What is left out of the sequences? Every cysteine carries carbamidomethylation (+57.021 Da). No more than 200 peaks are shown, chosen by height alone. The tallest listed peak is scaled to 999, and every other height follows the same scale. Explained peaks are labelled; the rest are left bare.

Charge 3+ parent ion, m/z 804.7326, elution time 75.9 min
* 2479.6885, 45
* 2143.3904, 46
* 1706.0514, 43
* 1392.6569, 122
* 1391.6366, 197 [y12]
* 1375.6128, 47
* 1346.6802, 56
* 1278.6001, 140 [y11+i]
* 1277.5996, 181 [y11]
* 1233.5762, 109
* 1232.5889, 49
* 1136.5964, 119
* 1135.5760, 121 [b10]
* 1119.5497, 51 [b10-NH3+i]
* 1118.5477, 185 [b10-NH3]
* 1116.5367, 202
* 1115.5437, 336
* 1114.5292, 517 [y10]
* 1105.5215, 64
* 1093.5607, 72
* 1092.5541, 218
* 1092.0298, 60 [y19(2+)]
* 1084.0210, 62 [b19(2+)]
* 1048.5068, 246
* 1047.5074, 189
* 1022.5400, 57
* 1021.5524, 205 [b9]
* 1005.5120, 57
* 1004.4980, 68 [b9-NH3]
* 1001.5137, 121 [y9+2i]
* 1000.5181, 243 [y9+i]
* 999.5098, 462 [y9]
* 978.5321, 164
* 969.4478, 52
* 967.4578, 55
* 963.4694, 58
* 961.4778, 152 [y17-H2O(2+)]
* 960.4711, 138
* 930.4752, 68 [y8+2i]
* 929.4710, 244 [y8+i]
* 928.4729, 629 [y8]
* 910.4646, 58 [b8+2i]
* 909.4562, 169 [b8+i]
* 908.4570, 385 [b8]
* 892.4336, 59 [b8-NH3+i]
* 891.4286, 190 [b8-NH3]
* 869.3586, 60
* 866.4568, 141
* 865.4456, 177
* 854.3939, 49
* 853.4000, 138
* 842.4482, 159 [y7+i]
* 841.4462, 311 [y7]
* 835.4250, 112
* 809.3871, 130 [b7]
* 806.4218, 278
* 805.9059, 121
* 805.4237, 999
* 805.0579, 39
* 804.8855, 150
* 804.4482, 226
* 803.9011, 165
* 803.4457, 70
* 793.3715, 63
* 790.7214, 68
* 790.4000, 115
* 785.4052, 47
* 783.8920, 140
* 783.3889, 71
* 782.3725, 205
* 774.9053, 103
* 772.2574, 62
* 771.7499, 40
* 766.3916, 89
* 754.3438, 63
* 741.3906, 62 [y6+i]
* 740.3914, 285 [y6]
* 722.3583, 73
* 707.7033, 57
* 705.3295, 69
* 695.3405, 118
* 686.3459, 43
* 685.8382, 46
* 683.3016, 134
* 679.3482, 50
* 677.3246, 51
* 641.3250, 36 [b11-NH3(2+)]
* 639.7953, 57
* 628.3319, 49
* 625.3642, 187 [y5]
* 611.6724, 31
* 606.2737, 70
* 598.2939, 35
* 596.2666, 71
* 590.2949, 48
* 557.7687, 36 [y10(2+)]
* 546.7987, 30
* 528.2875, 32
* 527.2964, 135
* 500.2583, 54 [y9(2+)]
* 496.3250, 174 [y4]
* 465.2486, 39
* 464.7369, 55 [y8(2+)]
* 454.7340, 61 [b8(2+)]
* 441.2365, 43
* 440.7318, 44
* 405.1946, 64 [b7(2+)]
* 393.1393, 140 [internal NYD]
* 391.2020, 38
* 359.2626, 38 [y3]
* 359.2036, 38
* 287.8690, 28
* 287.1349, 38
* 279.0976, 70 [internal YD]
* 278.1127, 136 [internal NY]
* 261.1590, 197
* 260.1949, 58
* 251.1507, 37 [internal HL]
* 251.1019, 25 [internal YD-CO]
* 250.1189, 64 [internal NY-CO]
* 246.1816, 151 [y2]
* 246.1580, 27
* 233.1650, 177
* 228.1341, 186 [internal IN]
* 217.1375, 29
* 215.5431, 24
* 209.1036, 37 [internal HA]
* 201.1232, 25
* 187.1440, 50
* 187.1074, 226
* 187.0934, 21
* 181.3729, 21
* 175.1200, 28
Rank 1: [Carbamyl]-SVDKQHAVINYDASTDEHLVK (95%)
Modifications: carbamylation on the N-terminus | Molecular formula: C103H162N30O37 | Monoisotopic mass: 2411.1717 Da | Cleavages seen: 14 of 20 | Measured neutral mass: 2411.176 Da | Order taken from the database: S1-V2, D3-A7, V20-K21

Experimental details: Organism(s): Homo sapiens. Proteins were subjected to digestion with trypsin. Fragmented using HCD.